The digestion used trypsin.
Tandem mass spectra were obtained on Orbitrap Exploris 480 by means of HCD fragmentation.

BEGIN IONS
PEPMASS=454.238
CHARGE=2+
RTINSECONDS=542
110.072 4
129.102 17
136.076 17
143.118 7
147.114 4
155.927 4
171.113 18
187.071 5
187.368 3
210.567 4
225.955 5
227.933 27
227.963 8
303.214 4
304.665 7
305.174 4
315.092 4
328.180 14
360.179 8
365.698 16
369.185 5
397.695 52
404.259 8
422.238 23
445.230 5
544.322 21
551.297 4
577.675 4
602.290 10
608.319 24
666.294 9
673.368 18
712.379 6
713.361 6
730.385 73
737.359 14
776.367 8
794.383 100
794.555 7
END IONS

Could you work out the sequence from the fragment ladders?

Precursor at m/z 454.238 and 2+, hence neutral mass 906.461 Da.

y ions read from the C-terminal end; the starting point is water plus a proton (19.018):
y1 147.114: +128.096 = K
y2 303.214: +156.100 = R
y3 404.259: +101.045 = T
y4 551.297: +147.038 = M(+15.99)
y5 608.319: +57.022 = G
y6 737.359: +129.040 = E
y7 794.383: +57.024 = G
MH+ minus the last y ion: 113.09 = L/I

matched_peptide = IGEGM[Oxidation]TRK; calculated_mass = 906.459 Da. Telling L from I takes more than these masses.

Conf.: very high, 99%
Marked peaks:
m/z 794.383: y7
m/z 730.385: y7-CH4SO
m/z 397.695: y7++
m/z 608.319: y5
m/z 422.238: prec-CH4SO++
m/z 544.322: y5-CH4SO
m/z 171.113: b2
m/z 673.368: y6-CH4SO
m/z 129.102: y1-H2O
m/z 365.698: y7-CH4SO++
m/z 737.359: y6
m/z 404.259: y3
m/z 776.367: y7-H2O
m/z 360.179: y6-H2O++
m/z 143.118: a2
m/z 304.665: y5++
m/z 187.071: GE internal
m/z 369.185: y6++
m/z 445.230: prec-H2O++
m/z 147.114: y1
m/z 551.297: y4
m/z 303.214: y2